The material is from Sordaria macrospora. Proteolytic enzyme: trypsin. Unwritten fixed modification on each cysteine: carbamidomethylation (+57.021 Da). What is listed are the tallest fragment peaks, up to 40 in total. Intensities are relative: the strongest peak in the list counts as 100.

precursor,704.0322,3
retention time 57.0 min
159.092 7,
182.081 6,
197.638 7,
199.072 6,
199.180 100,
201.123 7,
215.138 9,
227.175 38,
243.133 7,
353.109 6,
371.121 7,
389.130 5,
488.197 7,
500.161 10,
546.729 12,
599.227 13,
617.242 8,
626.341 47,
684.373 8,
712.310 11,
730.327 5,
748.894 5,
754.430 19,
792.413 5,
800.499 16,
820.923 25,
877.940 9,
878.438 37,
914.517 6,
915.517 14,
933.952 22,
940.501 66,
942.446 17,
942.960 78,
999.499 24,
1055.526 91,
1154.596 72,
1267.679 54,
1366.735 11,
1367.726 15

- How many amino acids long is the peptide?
  Number of residues: 19.

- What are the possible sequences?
  ILEDGSEVLVDGEKPRPWA (firm, 99%)

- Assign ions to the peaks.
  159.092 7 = imm(W),
182.081 6 = ?,
197.638 7 = ?,
199.072 6 = ?,
199.180 100 = a_2,
201.123 7 = ?,
215.138 9 = int. LE-CO,
227.175 38 = b_2,
243.133 7 = int. LE,
353.109 6 = ?,
371.121 7 = ?,
389.130 5 = int. EDGS,
488.197 7 = ?,
500.161 10 = ?,
546.729 12 = ?,
599.227 13 = ?,
617.242 8 = ?,
626.341 47 = y_5,
684.373 8 = ?,
712.310 11 = ?,
730.327 5 = ?,
748.894 5 = ?,
754.430 19 = y_6,
792.413 5 = ?,
800.499 16 = ?,
820.923 25 = ?,
877.940 9 = y_16++,
878.438 37 = ?,
914.517 6 = ?,
915.517 14 = ?,
933.952 22 = y_17-NH3++,
940.501 66 = y_8,
942.446 17 = ?,
942.960 78 = ?,
999.499 24 = ?,
1055.526 91 = y_9,
1154.596 72 = y_10,
1267.679 54 = y_11,
1366.735 11 = y_12,
1367.726 15 = ?

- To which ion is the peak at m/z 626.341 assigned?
  m/z 626.341 is due to y_5, that is, the last 5 residues (PRPWA), charge 1+.

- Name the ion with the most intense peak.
  mz=199.180; ion=a_2; description=the first 2 residues (IL), charge 1+, minus CO

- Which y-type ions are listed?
  y5, y6, y8, y9, y10, y11, y12 and y16.

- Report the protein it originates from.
  DUF218 domain-containing protein (SMACR_04027, A0A8S8ZPF6), residues 271 to 289.